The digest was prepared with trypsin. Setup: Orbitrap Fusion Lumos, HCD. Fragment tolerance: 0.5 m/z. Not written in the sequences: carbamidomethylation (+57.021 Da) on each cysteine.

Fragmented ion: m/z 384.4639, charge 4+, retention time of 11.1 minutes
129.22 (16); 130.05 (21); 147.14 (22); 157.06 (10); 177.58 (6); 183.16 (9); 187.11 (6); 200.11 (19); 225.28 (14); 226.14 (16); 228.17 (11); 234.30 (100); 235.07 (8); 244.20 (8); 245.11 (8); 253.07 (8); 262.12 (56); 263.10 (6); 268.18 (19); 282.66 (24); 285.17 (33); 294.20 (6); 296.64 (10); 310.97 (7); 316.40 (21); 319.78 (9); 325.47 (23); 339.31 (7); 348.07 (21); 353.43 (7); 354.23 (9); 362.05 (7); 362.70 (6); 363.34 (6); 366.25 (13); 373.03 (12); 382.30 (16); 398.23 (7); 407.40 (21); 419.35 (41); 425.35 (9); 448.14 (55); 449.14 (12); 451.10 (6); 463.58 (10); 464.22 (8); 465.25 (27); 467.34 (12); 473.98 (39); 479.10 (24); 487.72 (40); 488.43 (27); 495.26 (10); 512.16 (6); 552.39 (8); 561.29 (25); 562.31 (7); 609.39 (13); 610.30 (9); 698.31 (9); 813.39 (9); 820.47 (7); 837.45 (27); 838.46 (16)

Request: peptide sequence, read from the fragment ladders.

Precursor at m/z 384.4639 and 4+, hence neutral mass 1533.826 Da.

Starting from water plus a proton (19.018), the y series reads from the C-terminus:
y1 147.14: +128.12 = K/Q
y2 262.12: +114.98 = D
y(n) 448.14: +186.02 = perhaps W, or A + D, or E + G, or S + V (order unknown)
y(n) 561.29: +113.15 = L/I
y(n) 698.31: +137.02 = H
y(n) 813.39: +115.08 = D
Taking the last y ion from MH+ leaves 721.44 = a gap, not read here

In the b series, reading runs from the N-terminus and begins at a proton (1.007):
b2 285.17: +284.16 = perhaps F + H, or H + M(+15.99), or K/Q + R (order unknown)
b3 382.30: +97.13 = P
b4 495.26: +112.96 = L/I
b5 609.39: +114.13 = N
b7 837.45: +228.06 = perhaps D + L/I, or E + V, or M + P, or N + N (order unknown)

Joining the ladders at b 609.39 and y 813.39: 113.06 = L/I

From these steps alone: <gap 284.16>PLNLDHL<gap 186.02>D(K/Q). Any L could be I.

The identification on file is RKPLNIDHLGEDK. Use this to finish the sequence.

284.16 Da is RK, whose residues add up to 284.196.
186.02 Da is GE, whose residues add up to 186.064.
Total: 1533.826 Da calculated, 1533.826 Da from the precursor.

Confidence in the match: confident, 99%
Labelled peaks: {"y1-NH3": 130.05, "y1": 147.14, "y2": 262.12, "b2-NH3": 268.18, "b2": 285.17, "a3": 354.23, "b3": 382.30, "y7-H2O++": 398.23, "y7++": 407.40, "b7++": 419.35, "y4": 448.14, "y4 M+1": 449.14, "y8++ or b12+++": 463.58, "a4": 467.34, "b8++": 487.72, "b4": 495.26, "y5": 561.29, "y5 M+1": 562.31, "b5": 609.39, "y6": 698.31, "y7": 813.39, "b7-NH3": 820.47, "b7": 837.45, "b7 M+1": 838.46}